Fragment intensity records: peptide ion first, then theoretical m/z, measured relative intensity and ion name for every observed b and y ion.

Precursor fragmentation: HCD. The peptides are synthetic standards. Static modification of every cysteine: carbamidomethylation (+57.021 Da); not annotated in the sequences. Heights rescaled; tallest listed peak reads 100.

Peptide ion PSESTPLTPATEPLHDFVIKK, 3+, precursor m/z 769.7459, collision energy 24
147.113 = 9 y1,
185.092 = 11 b2,
275.208 = 7 y2,
314.135 = 16 b3,
401.167 = 8 b4,
502.214 = 21 b5,
548.829 = 13 y9^2,
613.351 = 3 y10^2,
634.429 = 5 y5,
663.874 = 5 y11^2,
712.351 = 3 b7,
747.919 = 31 y13^2,
798.443 = 14 y14^2,
813.399 = 12 b8,
854.985 = 4 y15^2,
886.515 = 4 y7,
903.512 = 100 y16^2,
954.035 = 14 y17^2,
960.473 = 6 b18^2,
997.552 = 19 y18^2,
1062.073 = 15 y19^2,
1096.651 = 13 y9,
1105.589 = 13 y20^2,
1211.579 = 5 b12,
1494.832 = 7 y13

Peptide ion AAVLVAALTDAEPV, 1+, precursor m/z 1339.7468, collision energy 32
143.081 = 3 b2,
215.139 = 16 y2,
242.150 = 57 b3,
355.234 = 100 b4,
454.302 = 54 b5,
525.340 = 82 b6,
596.377 = 82 b7,
709.461 = 26 b8,
810.508 = 8 b9,
996.572 = 4 b11

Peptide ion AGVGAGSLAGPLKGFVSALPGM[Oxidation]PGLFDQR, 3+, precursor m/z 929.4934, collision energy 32
129.066 = 1 b2,
175.119 = 6 y1,
228.134 = 4 b3,
283.140 = 1 y4^2,
285.156 = 10 b4,
303.178 = 93 y2,
356.193 = 10 b5,
368.193 = 7 y6^2,
413.214 = 3 b6,
416.719 = 8 y7^2,
418.204 = 6 y3,
490.237 = 6 y8^2,
500.246 = 4 b7,
540.314 = 1 b13^2,
565.273 = 10 y4,
567.274 = 56 y10^2,
568.825 = 3 b14^2,
613.330 = 10 b8,
623.816 = 7 y11^2,
678.357 = 4 y5,
684.367 = 12 b9,
691.893 = 5 b16^2,
735.378 = 9 y6,
741.389 = 7 b10,
770.928 = 3 b18^2,
827.470 = 2 b19^2,
832.431 = 84 y7,
918.477 = 1 y17^2,
951.526 = 5 b12,
979.467 = 3 y8,
1036.488 = 9 y9,
1052.056 = 3 y20^2,
1079.621 = 3 b13,
1087.575 = 2 y21^2,
1133.541 = 100 y10,
1136.642 = 3 b14,
1185.138 = 1 b26^2,
1187.633 = 1 y23^2,
1216.144 = 3 y24^2,
1246.625 = 7 y11,
1283.711 = 6 b15,
1317.662 = 3 y12,
1382.779 = 4 b16,
1404.694 = 7 y13,
1469.811 = 2 b17,
1540.848 = 6 b18,
1653.932 = 10 b19,
1707.852 = 2 y16

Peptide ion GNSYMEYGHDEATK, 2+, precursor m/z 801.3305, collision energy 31
147.113 = 14 y1,
172.072 = 18 b2,
248.160 = 21 y2,
259.104 = 64 b3,
563.267 = 22 y5,
700.326 = 22 y6,
715.798 = 23 y12^2,
757.348 = 92 y7,
920.411 = 100 y8,
1049.453 = 82 y9,
1180.494 = 35 y10